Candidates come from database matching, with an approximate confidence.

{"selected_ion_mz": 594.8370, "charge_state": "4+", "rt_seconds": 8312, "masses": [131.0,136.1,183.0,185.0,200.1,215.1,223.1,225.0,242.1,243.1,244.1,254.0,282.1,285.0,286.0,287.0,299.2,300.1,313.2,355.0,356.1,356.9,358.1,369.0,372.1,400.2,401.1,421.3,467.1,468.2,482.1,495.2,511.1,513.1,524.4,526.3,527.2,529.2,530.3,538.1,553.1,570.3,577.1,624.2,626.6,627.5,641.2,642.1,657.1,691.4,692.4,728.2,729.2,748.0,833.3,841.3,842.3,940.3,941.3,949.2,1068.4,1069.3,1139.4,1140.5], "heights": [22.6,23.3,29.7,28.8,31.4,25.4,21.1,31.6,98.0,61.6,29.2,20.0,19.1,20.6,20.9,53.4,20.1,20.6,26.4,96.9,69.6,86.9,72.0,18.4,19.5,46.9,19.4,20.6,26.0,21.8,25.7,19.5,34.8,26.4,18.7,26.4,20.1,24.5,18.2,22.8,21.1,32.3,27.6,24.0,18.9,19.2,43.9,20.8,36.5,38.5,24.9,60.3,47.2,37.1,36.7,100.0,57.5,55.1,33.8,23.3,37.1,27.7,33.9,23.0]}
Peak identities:
- 242.1: b2
- 355.0: b3
- 400.2: y3
- 421.3: y7^2
- 529.2: y4
- 570.3: y10^2
- 624.2: b6-NH3
- 626.6: y11^2
- 641.2: b6
- 642.1: b6 isotope
- 657.1: y5
- 691.4: y12^2
- 728.2: y6
- 748.0: y13^2
- 841.3: y7
- 842.3: y7 isotope
- 940.3: y8
- 941.3: y8 isotope
- 1068.4: y9
- 1069.3: y9 isotope
- 1139.4: y10
- 1140.5: y10 isotope
Sequence: LQLN[Deamidated]GNLQLELAQVLAQERPK (favoured, 65%) or LQLNGN[Deamidated]LQLELAQVLAQERPK (outside chance, 20%) or something unlisted (outside chance, 15%)
Same sequence; the site is what is uncertain.
Protein's organism: Homo sapiens | Neutral mass: 2375.319 Da

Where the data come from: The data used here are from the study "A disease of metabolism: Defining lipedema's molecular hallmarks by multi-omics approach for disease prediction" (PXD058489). Derived from Homo sapiens. Conditions of this sample: run type: fraction series; material: subcutaneous adipose tissue; fraction: gel slice 1. The protease here was trypsin. Instrument of acquisition: Orbitrap Fusion Lumos. Fragment tolerance: 0.5 m/z.